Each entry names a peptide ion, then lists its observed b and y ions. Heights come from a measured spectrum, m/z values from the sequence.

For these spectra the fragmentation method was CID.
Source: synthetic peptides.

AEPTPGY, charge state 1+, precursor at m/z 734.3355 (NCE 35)
336.1554 79 y3
399.1874 6 b4
437.2031 2 y4
534.2559 100 y5
553.2617 7 b6

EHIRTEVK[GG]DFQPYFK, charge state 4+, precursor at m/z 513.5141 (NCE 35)
267.1088 2 b2
277.6523 12 y4²⁺
294.1812 5 y2
341.6816 1 y5²⁺
369.8683 1 b8³⁺
380.1928 1 b3
383.6957 4 b6²⁺
396.2012 2 y8³⁺
408.2107 4 b9³⁺
415.2158 22 y6²⁺
429.2240 2 y9³⁺
433.2299 2 b7²⁺
457.2445 38 y3
472.2382 2 y10³⁺
472.7292 4 y7²⁺
499.9197 17 b11³⁺
532.2706 1 b12³⁺
536.2939 3 b4
554.2973 100 y4
557.9545 19 y12³⁺
586.6251 2 b13³⁺
593.7982 6 y8²⁺
595.6492 19 y13³⁺
611.8124 10 b9²⁺
635.6478 5 b14³⁺
637.3416 2 b5
641.3355 3 y14³⁺
643.3324 7 y9²⁺
682.3559 5 y5
685.3466 3 b10²⁺
749.3759 4 b11²⁺
758.3776 1 y11²⁺
829.4243 3 y6
865.4526 1 b7
944.4512 1 y7

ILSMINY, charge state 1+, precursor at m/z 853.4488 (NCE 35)
296.1241 23 y2
314.2074 23 b3
409.2082 24 y3
445.2479 76 b4
540.2487 46 y4
558.3320 100 b5
627.2807 38 y5
672.3749 90 b6
740.3647 4 y6

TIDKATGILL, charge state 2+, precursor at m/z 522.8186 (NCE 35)
215.1390 26 b2
245.1860 43 y2
315.6765 1 b6²⁺
330.1660 3 b3
400.7292 10 b8²⁺
415.2915 8 y4
415.7527 1 y8²⁺
457.2713 96 b9²⁺
458.2609 19 b4
472.2948 2 y9²⁺
516.3392 3 y5
529.2980 3 b5
587.3763 3 y6
630.3457 15 b6
687.3672 3 b7
715.4713 3 y7
800.4512 91 b8
830.4982 100 y8
913.5353 29 b9

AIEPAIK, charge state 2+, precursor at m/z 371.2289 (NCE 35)
147.1128 2 y1
185.1284 31 b2
314.1711 6 b3
335.7103 4 y6²⁺
428.2867 15 y4
557.3293 100 y5
595.3450 4 b6
670.4134 1 y6

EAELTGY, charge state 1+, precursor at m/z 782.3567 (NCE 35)
239.1026 2 y2
330.1296 18 b3
340.1503 17 y3
443.2137 27 b4
453.2344 29 y4
544.2613 88 b5
582.2770 18 y5
601.2828 100 b6

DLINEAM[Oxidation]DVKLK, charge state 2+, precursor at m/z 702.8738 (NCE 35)
229.1183 22 b2
260.1969 11 y2
342.2024 20 b3
456.2453 1 b4
475.2548 1 y8²⁺
487.3603 2 y4
532.2762 11 y9²⁺
573.2790 4 b10²⁺
585.2878 2 b5
588.8183 77 y10²⁺
602.3872 9 y5
629.8210 3 b11²⁺
645.3603 50 y11²⁺
656.3250 2 b6
749.4226 1 y6
820.4597 2 y7
918.3873 3 b8
1063.5452 100 y9
1145.5507 15 b10
1176.6293 7 y10
1258.6348 18 b11

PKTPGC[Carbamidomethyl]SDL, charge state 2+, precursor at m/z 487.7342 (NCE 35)
212.6314 1 b4²⁺
226.1550 22 b2
247.1288 2 y2
321.1574 1 b6²⁺
327.2027 17 b3
334.1609 2 y3
364.6734 3 b7²⁺
422.1869 100 b8²⁺
424.2554 3 b4
551.2130 2 y5
641.3076 5 b6
648.2657 33 y6
728.3396 3 b7
749.3134 19 y7
843.3665 5 b8
877.4084 7 y8

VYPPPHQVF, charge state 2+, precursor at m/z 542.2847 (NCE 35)
263.1390 9 b2
411.2189 100 y7²⁺
459.7452 3 b8²⁺
492.7505 1 y8²⁺
724.3777 2 y6
821.4304 25 y7